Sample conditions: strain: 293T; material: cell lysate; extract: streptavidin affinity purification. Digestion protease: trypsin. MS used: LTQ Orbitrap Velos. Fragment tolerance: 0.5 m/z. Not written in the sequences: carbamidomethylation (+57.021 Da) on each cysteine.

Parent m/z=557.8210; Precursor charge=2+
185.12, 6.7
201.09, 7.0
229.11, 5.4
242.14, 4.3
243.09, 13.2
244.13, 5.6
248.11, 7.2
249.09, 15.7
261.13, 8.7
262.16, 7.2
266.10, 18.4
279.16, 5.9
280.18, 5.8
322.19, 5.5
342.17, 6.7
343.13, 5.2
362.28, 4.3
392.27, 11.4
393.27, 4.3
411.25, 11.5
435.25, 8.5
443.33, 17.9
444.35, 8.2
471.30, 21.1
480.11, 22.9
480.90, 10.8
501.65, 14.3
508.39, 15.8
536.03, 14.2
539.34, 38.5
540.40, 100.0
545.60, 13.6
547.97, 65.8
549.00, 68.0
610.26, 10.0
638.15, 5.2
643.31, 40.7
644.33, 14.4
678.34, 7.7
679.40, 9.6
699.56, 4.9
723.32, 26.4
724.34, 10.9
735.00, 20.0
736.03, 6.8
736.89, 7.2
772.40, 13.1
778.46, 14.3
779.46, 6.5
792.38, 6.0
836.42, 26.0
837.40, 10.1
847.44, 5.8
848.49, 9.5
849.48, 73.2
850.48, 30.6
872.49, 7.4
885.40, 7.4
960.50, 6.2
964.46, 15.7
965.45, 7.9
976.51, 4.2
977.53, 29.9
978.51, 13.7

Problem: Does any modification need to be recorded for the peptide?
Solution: Yes, the following: a SILAC label on K9.

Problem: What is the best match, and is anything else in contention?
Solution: HQACLLLQK[Label:2H(4)]
ID confidence: 0.99

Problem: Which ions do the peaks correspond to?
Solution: 248.11 [b2-H2O] | 249.09 [b2-NH3] | 261.13 [y2-H2O] | 266.10 [b2] | 279.16 [y2] | 392.27 [y3] | 393.27 [y3 13C] | 480.11 [b4-NH3] | 549.00 [p-H2O++] | 610.26 [b5] | 723.32 [b6] | 724.34 [b6 13C] | 778.46 [y6] | 779.46 [y6 13C] | 836.42 [b7] | 837.40 [b7 13C] | 849.48 [y7] | 850.48 [y7 13C] | 960.50 [y8-NH3] | 964.46 [b8] | 965.45 [b8 13C] | 977.53 [y8] | 978.51 [y8 13C]

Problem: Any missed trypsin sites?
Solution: No site was missed.

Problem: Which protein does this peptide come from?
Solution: Myb-binding protein 1A (MYBBP1A, Q9BQG0), residues 1028 to 1036.